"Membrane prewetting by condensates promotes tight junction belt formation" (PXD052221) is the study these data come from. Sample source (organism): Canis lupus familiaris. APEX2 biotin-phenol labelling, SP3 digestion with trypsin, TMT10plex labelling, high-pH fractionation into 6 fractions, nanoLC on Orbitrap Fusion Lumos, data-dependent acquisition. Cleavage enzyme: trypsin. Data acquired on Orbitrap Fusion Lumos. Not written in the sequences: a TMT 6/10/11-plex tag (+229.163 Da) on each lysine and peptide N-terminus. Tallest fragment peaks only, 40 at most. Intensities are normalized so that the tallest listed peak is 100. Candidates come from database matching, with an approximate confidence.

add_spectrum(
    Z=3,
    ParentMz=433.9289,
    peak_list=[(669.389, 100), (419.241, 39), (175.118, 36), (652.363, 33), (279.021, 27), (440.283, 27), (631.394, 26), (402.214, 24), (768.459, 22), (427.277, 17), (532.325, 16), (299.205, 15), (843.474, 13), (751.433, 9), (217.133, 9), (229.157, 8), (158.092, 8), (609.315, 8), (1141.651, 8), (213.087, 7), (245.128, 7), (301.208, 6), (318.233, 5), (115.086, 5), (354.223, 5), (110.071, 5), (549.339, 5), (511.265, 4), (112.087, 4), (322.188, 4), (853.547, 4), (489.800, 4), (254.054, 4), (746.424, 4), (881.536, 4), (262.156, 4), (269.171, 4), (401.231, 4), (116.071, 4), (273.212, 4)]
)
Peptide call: ARPDVLPFR, probability 99%
Formula: C57[13C]4H99N16[15N]O14; Precursor error: -1.0 ppm; Explained intensity: 79%; Cleavages seen: 8 of 8; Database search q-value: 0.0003; Neutral mass: 1298.765 Da; Residues whose order the peaks leave open: none
Peaks accounted for: 175.118 y1; 322.188 y2; 419.241 y3; 532.325 y4; 631.394 y5; 746.424 y6; 843.474 y7; 301.208 b1; 229.157 b2++; 669.389 b4; 768.459 b5; 881.536 b6; 489.800 b7++; 158.092 y1-NH3; 401.231 y3-H2O; 402.214 y3-NH3; 440.283 b2-NH3; 269.171 b3-NH3++; 652.363 b4-NH3; 751.433 b5-NH3; 273.212 a1; 853.547 a6; 213.087 internal PD; 217.133 internal PF-CO; 245.128 internal PF; 112.087 Imm-R-NH3